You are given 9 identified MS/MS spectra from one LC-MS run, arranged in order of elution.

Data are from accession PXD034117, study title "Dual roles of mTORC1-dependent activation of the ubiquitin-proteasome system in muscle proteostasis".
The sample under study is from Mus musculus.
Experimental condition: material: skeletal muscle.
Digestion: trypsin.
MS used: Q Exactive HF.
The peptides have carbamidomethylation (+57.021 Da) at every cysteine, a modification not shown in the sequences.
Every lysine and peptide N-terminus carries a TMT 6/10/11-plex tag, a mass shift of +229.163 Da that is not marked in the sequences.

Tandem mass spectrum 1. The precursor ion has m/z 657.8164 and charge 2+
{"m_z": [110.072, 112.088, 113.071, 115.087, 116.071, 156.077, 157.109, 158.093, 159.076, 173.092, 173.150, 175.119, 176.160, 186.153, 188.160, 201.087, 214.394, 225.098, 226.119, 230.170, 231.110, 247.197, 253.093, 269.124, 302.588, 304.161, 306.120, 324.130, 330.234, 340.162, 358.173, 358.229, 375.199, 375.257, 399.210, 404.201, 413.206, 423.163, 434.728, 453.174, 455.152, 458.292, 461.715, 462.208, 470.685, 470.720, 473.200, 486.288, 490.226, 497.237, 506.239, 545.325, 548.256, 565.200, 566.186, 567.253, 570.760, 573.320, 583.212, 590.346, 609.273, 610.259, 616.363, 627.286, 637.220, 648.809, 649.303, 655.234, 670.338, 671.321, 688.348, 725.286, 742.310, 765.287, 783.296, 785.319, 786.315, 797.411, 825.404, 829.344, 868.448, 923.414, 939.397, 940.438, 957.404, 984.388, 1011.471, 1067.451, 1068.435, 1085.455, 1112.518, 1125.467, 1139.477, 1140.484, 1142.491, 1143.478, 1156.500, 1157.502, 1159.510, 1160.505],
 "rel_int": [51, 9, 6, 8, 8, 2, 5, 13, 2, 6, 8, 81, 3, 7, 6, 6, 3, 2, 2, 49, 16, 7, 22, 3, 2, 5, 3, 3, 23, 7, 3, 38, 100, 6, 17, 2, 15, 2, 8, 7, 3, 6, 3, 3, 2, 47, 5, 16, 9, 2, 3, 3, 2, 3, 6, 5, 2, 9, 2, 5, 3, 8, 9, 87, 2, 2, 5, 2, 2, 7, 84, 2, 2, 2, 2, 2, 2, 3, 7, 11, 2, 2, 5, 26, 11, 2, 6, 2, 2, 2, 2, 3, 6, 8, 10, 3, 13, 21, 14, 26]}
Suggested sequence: QQSDHDAER
Estimated probability: 99%
Mods: only the fixed ones
Chemical formula: C49[13C]4H84N17[15N]O21
Error: +1.5 ppm
Intensity explained: 74%
Source protein: Plectin (Plec, Q9QXS1)
Position in protein: 2584-2592
Taxon: Mus musculus
Explained peaks:
175.119	y1
304.161	y2
375.199	y3
490.226	y4
627.286	y5
742.310	y6
829.344	y7
957.404	y8
358.229	b1
486.288	b2
573.320	b3
688.348	b4
825.404	b5
413.206	b5^2
940.438	b6
470.720	b6^2
1011.471	b7
506.239	b7^2
570.760	b8^2
157.109	y1-18
158.093	y1-17
358.173	y3-17
473.200	y4-17
609.273	y5-18
610.259	y5-17
725.286	y6-17
939.397	y8-18
670.338	b4-18
671.321	b4-17
404.201	b5-18^2
923.414	b6-17
461.715	b6-18^2
462.208	b6-17^2
497.237	b7-18^2
330.234	a1
458.292	a2
545.325	a3
797.411	a5
648.809	p-18^2
649.303	p-17^2
173.092	int. AE-28
201.087	int. AE
225.098	int. DH-28
253.093	int. DH
324.130	int. HDA
453.174	int. HDAE
455.152	int. SDHD
110.072	imm(H)
112.088	imm(R-17)
230.170	tag ion

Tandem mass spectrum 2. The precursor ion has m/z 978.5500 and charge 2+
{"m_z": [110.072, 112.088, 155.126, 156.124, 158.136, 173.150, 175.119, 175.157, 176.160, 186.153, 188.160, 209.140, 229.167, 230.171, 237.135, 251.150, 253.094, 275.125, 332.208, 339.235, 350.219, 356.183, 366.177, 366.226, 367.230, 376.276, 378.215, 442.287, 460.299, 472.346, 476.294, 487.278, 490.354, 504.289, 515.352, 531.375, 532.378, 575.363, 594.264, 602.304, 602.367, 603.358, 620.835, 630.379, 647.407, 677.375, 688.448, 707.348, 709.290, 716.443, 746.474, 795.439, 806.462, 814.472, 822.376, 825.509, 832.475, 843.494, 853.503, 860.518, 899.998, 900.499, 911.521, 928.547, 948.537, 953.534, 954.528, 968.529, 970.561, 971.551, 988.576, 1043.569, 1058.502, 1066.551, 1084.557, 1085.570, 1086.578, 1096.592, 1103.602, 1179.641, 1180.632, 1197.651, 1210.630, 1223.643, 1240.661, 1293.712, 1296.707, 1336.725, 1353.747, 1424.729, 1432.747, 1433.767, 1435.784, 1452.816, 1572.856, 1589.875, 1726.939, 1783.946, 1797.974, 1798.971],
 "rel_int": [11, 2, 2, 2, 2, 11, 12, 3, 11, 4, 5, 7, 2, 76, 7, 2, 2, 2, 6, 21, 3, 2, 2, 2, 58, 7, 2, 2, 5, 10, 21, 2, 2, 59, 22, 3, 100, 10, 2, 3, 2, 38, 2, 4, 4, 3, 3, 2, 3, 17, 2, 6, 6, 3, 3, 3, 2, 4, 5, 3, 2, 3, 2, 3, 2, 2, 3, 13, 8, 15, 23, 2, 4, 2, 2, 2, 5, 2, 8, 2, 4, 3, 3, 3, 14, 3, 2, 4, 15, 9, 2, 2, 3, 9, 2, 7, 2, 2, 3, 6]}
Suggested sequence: HHVLHDQNVDKR
Estimated probability: 99%
Mods: only the fixed ones
Chemical formula: C79[13C]8H140N26[15N]2O23
Error: -0.0 ppm
Intensity explained: 79%
Source protein: 2-oxoglutarate dehydrogenase complex component E1 (Ogdh, Q60597)
Position in protein: 687-698
Taxon: Mus musculus
Explained peaks:
175.119	y1
532.378	y2
647.407	y3
746.474	y4
860.518	y5
988.576	y6
1103.602	y7
1240.661	y8
620.835	y8^2
1353.747	y9
677.375	y9^2
1452.816	y10
1589.875	y11
795.439	y11^2
367.230	b1
504.289	b2
603.358	b3
716.443	b4
853.503	b5
968.529	b6
1096.592	b7
1210.630	b8
1424.729	b10
515.352	y2-17
630.379	y3-17
843.494	y5-17
970.561	y6-18
971.551	y6-17
1086.578	y7-17
1223.643	y8-17
1336.725	y9-17
1435.784	y10-17
1572.856	y11-17
339.235	a1
476.294	a2
575.363	a3
688.448	a4
825.509	a5
209.140	int. HV-28
237.135	int. HV
251.150	int. LH
253.094	int. HD
350.219	int. HVL
366.177	int. LHD
487.278	int. HVLH
110.072	imm(H)
112.088	imm(R-17)
230.171	tag ion

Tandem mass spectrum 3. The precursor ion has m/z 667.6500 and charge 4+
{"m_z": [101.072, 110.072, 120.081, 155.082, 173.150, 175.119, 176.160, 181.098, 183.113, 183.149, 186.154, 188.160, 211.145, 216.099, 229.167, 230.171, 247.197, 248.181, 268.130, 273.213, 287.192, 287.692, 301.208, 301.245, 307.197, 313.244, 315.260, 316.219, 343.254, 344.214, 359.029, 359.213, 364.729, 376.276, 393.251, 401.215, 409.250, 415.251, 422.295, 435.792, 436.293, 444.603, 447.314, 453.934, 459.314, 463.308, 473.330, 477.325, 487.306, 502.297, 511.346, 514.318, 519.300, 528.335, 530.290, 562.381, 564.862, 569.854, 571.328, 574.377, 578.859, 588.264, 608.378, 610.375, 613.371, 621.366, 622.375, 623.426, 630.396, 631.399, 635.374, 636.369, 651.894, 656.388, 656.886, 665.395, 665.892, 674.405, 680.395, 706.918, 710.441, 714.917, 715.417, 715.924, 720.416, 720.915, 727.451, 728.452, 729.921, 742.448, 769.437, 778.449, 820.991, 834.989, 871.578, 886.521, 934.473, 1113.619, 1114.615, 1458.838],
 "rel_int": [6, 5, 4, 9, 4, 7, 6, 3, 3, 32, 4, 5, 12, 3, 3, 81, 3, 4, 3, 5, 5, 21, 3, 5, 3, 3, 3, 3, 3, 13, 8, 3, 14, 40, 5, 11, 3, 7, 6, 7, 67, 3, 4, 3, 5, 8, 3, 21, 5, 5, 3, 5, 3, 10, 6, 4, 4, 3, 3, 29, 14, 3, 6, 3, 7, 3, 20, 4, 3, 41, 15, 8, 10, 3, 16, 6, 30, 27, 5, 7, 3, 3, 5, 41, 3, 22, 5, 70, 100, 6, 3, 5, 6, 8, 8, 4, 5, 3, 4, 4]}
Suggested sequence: GQVKPSTSSQPILSAPGPTK
Estimated probability: 99%
Mods: only the fixed ones
Chemical formula: C110[13C]12H206N27[15N]3O35
Error: +5.0 ppm
Intensity explained: 66%
Source protein: E3 ubiquitin-protein ligase HECTD1 (Hectd1, Q69ZR2)
Position in protein: 734-753
Taxon: Mus musculus
Explained peaks:
376.276	y1
477.325	y2
574.377	y3
287.692	y3^2
631.399	y4
728.452	y5
364.729	y5^2
886.521	y7
287.192	b1
415.251	b2
514.318	b3
871.578	b4
436.293	b4^2
528.335	b6^2
578.859	b7^2
622.375	b8^2
665.892	b9^2
1458.838	b10
729.921	b10^2
778.449	b11^2
834.989	b12^2
459.314	y2-18
307.197	y4-18^2
710.441	y5-18
569.854	b7-18^2
613.371	b8-18^2
656.886	b9-18^2
720.915	b10-18^2
769.437	b11-18^2
155.082	int. PG
183.149	int. PI-28
211.145	int. PI
216.099	int. SQ
588.264	int. PSTSSQ
101.072	imm(Q)
230.171	tag ion

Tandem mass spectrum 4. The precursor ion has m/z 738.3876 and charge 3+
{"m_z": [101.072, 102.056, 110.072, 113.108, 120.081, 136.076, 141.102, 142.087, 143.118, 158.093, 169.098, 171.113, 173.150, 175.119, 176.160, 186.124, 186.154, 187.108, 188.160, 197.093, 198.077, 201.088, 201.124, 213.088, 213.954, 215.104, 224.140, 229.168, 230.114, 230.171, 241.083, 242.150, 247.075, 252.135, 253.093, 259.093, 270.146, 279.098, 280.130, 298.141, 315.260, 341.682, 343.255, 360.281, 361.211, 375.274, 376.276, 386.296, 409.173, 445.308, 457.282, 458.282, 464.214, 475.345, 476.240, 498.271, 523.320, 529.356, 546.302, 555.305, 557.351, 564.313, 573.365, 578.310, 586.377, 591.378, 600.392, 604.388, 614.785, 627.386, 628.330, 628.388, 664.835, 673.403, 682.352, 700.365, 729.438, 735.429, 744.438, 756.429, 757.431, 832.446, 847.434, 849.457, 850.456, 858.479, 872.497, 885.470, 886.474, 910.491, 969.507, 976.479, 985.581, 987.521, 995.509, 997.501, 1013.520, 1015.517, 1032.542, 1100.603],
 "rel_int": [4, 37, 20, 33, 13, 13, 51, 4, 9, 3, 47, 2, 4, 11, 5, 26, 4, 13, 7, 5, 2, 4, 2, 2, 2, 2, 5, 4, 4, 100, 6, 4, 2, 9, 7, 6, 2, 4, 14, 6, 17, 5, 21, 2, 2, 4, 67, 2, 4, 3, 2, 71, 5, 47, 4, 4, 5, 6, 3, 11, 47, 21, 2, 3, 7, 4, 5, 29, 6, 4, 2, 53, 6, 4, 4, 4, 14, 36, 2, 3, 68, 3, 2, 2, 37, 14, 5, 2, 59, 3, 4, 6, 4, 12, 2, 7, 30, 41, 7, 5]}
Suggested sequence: MHTTFEHDIQALGTQVR
Estimated probability: 90%
Mods: only the fixed ones
Chemical formula: C93[13C]4H154N27[15N]O29S
Error: +6.7 ppm
Intensity explained: 18%
Source protein: Spectrin beta chain, non-erythrocytic 1 (Sptbn1, Q62261)
Position in protein: 1845-1861
Taxon: Mus musculus
Explained peaks:
175.119	y1
673.403	y6
744.438	y7
872.497	y8
985.581	y9
1100.603	y10
361.211	b1
498.271	b2
700.365	b4
847.434	b5
976.479	b6
614.785	b8^2
158.093	y1-17
682.352	b4-18
341.682	b4-18^2
101.072	imm(Q)
102.056	imm(E)
110.072	imm(H)
120.081	imm(F)
230.171	tag ion

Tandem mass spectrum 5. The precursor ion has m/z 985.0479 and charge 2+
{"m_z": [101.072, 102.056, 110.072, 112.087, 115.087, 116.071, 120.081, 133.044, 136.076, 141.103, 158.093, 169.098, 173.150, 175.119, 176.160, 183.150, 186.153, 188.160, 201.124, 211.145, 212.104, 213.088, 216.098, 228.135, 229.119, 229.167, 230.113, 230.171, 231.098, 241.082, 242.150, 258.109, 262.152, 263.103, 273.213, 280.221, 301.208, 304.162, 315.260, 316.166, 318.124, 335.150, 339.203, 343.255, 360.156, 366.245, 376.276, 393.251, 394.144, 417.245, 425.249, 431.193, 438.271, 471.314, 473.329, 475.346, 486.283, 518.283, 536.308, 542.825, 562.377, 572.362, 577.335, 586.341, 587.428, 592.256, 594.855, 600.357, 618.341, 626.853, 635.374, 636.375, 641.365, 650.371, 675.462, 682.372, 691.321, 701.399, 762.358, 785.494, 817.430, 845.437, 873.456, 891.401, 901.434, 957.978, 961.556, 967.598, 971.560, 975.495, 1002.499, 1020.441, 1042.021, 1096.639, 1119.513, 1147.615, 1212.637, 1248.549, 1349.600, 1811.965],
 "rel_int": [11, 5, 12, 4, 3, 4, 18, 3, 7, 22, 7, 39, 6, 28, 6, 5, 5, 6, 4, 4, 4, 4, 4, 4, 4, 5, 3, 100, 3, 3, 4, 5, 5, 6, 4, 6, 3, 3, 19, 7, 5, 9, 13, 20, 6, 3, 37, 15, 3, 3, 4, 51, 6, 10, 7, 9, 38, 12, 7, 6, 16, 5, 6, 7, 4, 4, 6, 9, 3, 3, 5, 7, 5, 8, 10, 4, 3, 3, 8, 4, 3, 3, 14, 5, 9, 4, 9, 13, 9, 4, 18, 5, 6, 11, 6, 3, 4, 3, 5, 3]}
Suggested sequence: IQETGDEPLQVLIER
Estimated probability: 99%
Mods: only the fixed ones
Chemical formula: C83[13C]4H146N21[15N]O29
Error: +4.2 ppm
Intensity explained: 31%
Source protein: A-kinase anchor protein 9 (Akap9, Q70FJ1)
Position in protein: 1139-1153
Taxon: Mus musculus
Explained peaks:
175.119	y1
304.162	y2
417.245	y3
967.598	y8
1096.639	y9
343.255	b1
471.314	b2
600.357	b3
701.399	b4
873.456	b6
1002.499	b7
1212.637	b9
158.093	y1-17
315.260	a1
572.362	a3
101.072	imm(Q)
102.056	imm(E)
112.087	imm(R-17)
230.171	tag ion
Probable second peptide in the scan: KM[Oxidation]DADLSQLQTEVEEAVQECR (3+, m/z 985.16): y2 335.150, y4 592.256, y5 691.321, y6 762.358, y7 891.401, y8 1020.441, y9 1119.513, y10 1248.549, y11 1349.600

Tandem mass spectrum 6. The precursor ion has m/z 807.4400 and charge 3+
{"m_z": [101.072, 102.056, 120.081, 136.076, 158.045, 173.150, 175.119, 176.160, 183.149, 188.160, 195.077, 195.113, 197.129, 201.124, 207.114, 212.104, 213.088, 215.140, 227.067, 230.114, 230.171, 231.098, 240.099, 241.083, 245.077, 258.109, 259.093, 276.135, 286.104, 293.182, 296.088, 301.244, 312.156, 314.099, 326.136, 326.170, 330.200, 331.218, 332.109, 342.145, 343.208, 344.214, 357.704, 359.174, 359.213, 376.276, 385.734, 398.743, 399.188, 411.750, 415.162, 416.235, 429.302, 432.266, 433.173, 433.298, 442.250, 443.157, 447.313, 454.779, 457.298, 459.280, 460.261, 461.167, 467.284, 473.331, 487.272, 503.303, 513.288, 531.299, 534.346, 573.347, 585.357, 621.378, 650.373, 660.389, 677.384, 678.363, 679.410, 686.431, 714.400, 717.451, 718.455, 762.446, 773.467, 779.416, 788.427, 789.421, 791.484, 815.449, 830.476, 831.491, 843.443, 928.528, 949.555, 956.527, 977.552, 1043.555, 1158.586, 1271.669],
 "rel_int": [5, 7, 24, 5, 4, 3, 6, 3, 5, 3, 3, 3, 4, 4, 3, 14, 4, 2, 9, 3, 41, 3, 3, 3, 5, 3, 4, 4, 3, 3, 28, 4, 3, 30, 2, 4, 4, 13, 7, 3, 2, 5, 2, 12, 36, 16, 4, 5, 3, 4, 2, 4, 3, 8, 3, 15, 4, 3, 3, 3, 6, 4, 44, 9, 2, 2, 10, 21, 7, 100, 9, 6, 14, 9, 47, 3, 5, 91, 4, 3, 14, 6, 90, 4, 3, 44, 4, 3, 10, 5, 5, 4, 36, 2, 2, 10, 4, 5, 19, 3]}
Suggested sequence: NLQEEISDLTEQLGSTGK
Estimated probability: 99%
Mods: only the fixed ones
Chemical formula: C97[13C]8H176N24[15N]2O38
Error: +5.5 ppm
Intensity explained: 22%
Source protein: Myosin-7 (Myh7, Q91Z83)
Position in protein: 1504-1521
Taxon: Mus musculus
Explained peaks:
376.276	y1
433.298	y2
534.346	y3
621.378	y4
791.484	y6
344.214	b1
457.298	b2
585.357	b3
714.400	b4
843.443	b5
956.527	b6
1043.555	b7
1158.586	b8
1271.669	b9
660.389	y5-18
773.467	y6-18
429.302	a2
815.449	a5
928.528	a6
101.072	imm(Q)
102.056	imm(E)
230.171	tag ion

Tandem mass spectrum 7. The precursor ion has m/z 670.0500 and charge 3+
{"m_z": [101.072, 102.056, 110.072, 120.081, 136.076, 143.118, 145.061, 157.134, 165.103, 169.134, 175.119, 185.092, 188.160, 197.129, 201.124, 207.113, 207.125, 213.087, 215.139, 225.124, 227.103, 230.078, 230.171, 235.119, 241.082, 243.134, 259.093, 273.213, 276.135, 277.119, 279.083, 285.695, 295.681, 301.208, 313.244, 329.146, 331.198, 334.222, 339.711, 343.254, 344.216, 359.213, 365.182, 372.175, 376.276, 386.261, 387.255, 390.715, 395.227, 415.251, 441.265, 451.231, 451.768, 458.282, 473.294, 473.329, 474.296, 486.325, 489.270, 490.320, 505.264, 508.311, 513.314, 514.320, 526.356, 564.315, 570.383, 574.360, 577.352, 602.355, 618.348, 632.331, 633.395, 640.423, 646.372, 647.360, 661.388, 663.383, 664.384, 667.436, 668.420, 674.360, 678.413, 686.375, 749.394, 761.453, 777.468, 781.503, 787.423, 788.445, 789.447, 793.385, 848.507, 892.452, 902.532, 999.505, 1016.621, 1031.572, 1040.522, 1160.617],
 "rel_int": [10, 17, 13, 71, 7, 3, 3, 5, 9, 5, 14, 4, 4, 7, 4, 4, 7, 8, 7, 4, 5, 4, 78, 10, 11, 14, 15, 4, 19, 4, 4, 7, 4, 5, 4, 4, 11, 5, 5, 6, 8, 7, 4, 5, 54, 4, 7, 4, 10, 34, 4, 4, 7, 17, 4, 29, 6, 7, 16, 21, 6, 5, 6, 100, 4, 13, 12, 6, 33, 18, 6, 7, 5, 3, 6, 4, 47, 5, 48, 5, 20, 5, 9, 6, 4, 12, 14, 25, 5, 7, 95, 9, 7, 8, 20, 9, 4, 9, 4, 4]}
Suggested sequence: NAVFQLEEALSSNK
Estimated probability: 90%
Mods: only the fixed ones
Chemical formula: C83[13C]8H148N20[15N]2O28
Error: +11.9 ppm
Intensity explained: 62%
Source protein: Ubiquitin-like modifier-activating enzyme 6 (Uba6, Q8C7R4)
Position in protein: 823-836
Taxon: Mus musculus
Explained peaks:
376.276	y1
490.320	y2
577.352	y3
664.384	y4
777.468	y5
848.507	y6
344.216	b1
415.251	b2
514.320	b3
661.388	b4
789.447	b5
902.532	b6
1031.572	b7
1160.617	b8
473.294	y2-17
646.372	y4-18
647.360	y4-17
387.255	a2
486.325	a3
633.395	a4
761.453	a5
201.124	int. LS
215.139	int. LE-28
225.124	int. LE-18
241.082	int. EE-18
243.134	int. LE
259.093	int. EE
276.135	int. FQ
372.175	int. LEE
101.072	imm(Q)
102.056	imm(E)
120.081	imm(F)
230.171	tag ion

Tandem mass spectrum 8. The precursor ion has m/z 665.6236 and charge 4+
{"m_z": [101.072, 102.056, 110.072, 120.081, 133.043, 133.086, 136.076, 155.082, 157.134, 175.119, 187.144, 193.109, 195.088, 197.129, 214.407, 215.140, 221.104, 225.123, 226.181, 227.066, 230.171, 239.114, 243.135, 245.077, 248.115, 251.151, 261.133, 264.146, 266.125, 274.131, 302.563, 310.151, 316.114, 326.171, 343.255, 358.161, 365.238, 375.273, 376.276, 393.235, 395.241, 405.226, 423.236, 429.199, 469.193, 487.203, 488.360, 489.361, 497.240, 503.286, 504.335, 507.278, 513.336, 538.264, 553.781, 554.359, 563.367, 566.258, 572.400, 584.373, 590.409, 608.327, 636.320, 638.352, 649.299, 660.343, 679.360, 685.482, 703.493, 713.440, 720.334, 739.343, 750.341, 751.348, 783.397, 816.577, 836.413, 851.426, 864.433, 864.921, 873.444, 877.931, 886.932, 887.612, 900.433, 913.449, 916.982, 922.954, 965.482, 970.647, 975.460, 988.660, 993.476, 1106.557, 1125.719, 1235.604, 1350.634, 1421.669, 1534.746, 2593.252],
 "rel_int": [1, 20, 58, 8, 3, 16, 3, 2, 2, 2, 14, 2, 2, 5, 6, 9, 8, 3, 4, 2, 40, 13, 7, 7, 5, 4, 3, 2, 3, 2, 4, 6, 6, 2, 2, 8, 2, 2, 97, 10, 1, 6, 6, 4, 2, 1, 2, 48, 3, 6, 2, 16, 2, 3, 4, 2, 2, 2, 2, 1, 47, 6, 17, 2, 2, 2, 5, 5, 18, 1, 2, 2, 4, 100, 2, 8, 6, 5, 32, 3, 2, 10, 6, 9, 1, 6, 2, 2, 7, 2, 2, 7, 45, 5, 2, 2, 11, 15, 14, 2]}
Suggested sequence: YNEDLELEDAIHTAILTLK
Estimated probability: 99%
Mods: only the fixed ones
Chemical formula: C114[13C]8H197N25[15N]2O38
Error: +4.9 ppm
Intensity explained: 84%
Source protein: Proteasome subunit alpha type-2 (Psma2, P49722)
Position in protein: 178-196
Taxon: Mus musculus
Explained peaks:
376.276	y1
489.361	y2
590.409	y3
703.493	y4
816.577	y5
887.612	y6
988.660	y7
1125.719	y8
563.367	y8^2
393.235	b1
507.278	b2
636.320	b3
751.348	b4
864.433	b5
993.476	b6
1106.557	b7
1235.604	b8
1350.634	b9
1421.669	b10
1534.746	b11
836.413	b12^2
886.932	b13^2
572.400	y3-18
685.482	y4-18
970.647	y7-18
554.359	y8-18^2
975.460	b6-18
877.931	b13-18^2
913.449	b14-18^2
365.238	a1
608.327	a3
965.482	a6
187.144	int. LT-28
197.129	int. LT-18
215.140	int. LT
221.104	int. HT-18
225.123	int. LE-18
227.066	int. ED-18
239.114	int. HT
243.135	int. LE
245.077	int. ED
251.151	int. IH
310.151	int. HTA
316.114	int. EDA
358.161	int. EDL
423.236	int. AIHT
429.199	int. LEDA
487.203	int. EDLE
102.056	imm(E)
110.072	imm(H)
136.076	imm(Y)
230.171	tag ion

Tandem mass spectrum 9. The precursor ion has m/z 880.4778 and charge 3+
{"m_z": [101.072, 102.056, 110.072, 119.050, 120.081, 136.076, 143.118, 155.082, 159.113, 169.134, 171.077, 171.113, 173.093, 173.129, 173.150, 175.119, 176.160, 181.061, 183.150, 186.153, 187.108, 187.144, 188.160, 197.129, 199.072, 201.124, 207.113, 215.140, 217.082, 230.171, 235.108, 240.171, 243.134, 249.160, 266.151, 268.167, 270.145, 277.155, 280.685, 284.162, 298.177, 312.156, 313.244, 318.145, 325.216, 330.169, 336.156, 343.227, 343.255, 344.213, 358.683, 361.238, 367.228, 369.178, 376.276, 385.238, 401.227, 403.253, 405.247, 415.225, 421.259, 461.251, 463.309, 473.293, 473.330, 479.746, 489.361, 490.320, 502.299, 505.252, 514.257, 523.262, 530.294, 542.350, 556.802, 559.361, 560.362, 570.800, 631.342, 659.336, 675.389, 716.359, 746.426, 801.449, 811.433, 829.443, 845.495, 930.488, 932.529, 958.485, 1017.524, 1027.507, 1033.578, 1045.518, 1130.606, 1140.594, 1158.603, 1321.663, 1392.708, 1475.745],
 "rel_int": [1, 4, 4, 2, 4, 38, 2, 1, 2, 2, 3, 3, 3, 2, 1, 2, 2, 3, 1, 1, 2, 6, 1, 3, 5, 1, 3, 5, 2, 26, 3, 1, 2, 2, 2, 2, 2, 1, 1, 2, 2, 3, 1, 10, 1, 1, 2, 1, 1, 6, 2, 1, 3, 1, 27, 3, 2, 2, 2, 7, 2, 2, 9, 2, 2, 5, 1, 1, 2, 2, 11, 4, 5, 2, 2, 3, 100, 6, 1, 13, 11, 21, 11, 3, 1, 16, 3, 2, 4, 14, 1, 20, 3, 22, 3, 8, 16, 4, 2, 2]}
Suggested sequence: NWEGLESLYATLTSVADPSK
Estimated probability: 99%
Mods: only the fixed ones
Chemical formula: C113[13C]8H189N25[15N]2O38
Error: +8.3 ppm
Intensity explained: 81%
Source protein: Dehydrogenase/reductase SDR family member 7C (Dhrs7c, Q8CHS7)
Position in protein: 70-89
Taxon: Mus musculus
Explained peaks:
376.276	y1
463.309	y2
560.362	y3
280.685	y3^2
675.389	y4
746.426	y5
845.495	y6
932.529	y7
1033.578	y8
344.213	b1
530.294	b2
659.336	b3
716.359	b4
829.443	b5
958.485	b6
1045.518	b7
1158.603	b8
1321.663	b9
1392.708	b10
542.350	y3-18
811.433	b5-18
1027.507	b7-18
1140.594	b8-18
1475.745	b11-18
502.299	a2
631.342	a3
801.449	a5
930.488	a6
1017.524	a7
1130.606	a8
143.118	int. GL-28
155.082	int. AT-18
159.113	int. SV-28
171.113	int. GL
173.093	int. AT
173.129	int. SL-28
187.108	int. SV
187.144	int. TL-28
197.129	int. TL-18
199.072	int. ES-18
201.124	int. SL
207.113	int. YA-28
215.140	int. TL
217.082	int. ES
235.108	int. YA
243.134	int. LE
249.160	int. LY-28
277.155	int. LY
312.156	int. LES-18
318.145	int. YAT-18
330.169	int. LES
336.156	int. YAT
102.056	imm(E)
136.076	imm(Y)
230.171	tag ion